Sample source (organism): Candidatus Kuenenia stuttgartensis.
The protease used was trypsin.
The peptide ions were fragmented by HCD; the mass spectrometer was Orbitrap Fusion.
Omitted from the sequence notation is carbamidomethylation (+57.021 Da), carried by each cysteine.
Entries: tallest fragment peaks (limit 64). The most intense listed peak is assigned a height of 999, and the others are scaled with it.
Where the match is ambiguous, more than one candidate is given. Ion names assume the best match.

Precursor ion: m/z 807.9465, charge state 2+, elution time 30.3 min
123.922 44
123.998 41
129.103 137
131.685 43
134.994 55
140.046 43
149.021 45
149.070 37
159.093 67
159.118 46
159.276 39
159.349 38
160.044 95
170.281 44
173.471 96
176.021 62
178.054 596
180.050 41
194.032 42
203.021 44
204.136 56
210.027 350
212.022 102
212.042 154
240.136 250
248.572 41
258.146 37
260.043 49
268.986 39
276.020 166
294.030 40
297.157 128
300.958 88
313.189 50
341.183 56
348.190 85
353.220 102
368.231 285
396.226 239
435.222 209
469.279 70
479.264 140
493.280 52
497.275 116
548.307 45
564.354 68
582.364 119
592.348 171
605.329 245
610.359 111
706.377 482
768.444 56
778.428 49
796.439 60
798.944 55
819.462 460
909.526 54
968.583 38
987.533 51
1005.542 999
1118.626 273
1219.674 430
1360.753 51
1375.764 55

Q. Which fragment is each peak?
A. [(204.136, "y2"), (348.190, "y4"), (435.222, "y5"), (548.307, "y6"), (605.329, "y7"), (706.377, "y8"), (819.462, "y9"), (1005.542, "y10"), (1118.626, "y11"), (1219.674, "y12"), (1375.764, "y14"), (240.136, "b2"), (297.157, "b3"), (396.226, "b4"), (497.275, "b5"), (610.359, "b6"), (796.439, "b7"), (909.526, "b8"), (129.103, "y1-H2O"), (987.533, "y10-H2O"), (479.264, "b5-H2O"), (592.348, "b6-H2O"), (778.428, "b7-H2O"), (368.231, "a4"), (469.279, "a5"), (582.364, "a6"), (768.444, "a7"), (798.944, "precursor-H2O^2"), (258.146, "int(GVT)"), (159.093, "imm(W)")]

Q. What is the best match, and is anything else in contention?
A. (pyro)-QKGVTIWLTGLSGSGK (very high, 99%)

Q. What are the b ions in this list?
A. b2, b3, b4, b5, b6, b7 and b8.

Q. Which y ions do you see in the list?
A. y2, y4, y5, y6, y7, y8, y9, y10, y11, y12 and y14.